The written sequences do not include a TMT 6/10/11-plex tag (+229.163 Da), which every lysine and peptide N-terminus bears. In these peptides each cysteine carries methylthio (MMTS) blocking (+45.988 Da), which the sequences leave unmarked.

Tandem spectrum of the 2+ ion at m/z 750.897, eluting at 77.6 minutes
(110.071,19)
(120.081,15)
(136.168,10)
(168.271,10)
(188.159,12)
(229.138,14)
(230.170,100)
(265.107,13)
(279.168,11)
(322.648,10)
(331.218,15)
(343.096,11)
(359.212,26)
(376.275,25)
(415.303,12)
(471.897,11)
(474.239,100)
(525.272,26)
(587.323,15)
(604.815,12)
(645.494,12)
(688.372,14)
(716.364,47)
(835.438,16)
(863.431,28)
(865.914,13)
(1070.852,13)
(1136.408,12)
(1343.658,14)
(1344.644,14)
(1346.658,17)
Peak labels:
376.28 → y1
525.27 → y2
359.21 → b1
474.24 → b2
587.32 → b3
716.36 → b4
863.43 → b5
331.22 → a1
688.37 → a4
835.44 → a5
120.08 → immonium F
230.17 → tag ion
Sequence: EDIEFICK
Assignment confidence: almost certain, 99%
Modifications: only the fixed ones
Formula: C61[13C]8H111N11[15N]2O19S2
Monoisotopic mass: 1499.7770 Da
Taxon: Oryctolagus cuniculus
Order taken from the database: none

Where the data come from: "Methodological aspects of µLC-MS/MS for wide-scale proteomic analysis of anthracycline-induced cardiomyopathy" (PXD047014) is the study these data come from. The analysed material came from Oryctolagus cuniculus. Sample details: strain: New Zealand White; material: left ventricular myocardium; tmt channels: daunorubicin-treated and saline control, 3 animals each. Proteins were subjected to digestion with trypsin. Instrument = Q Exactive; fragmentation = HCD.